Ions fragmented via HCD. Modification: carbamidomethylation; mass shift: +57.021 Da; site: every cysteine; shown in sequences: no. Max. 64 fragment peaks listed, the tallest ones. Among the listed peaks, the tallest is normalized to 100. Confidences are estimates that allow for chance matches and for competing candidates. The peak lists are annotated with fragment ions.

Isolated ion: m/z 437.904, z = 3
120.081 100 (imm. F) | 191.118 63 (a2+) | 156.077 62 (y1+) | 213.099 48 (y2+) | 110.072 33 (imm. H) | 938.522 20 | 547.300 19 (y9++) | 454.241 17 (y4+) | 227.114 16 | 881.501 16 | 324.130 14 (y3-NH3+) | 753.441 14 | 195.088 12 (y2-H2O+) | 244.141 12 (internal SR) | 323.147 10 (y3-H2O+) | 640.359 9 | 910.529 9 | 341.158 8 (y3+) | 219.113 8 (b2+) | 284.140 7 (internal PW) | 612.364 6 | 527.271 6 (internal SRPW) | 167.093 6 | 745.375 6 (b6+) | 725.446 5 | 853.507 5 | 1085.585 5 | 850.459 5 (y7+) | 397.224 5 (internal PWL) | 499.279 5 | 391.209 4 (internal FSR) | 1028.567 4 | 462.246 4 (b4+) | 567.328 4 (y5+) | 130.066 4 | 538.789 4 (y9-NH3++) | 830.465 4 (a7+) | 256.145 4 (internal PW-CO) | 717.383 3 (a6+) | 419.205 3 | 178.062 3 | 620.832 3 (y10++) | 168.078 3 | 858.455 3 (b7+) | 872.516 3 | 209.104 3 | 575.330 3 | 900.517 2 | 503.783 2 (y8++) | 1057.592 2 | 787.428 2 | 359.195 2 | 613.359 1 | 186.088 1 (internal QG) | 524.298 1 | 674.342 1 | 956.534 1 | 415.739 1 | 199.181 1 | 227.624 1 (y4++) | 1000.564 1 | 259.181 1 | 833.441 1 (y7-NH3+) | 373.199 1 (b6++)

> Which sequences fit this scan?
AFSRPWLLQGH, secure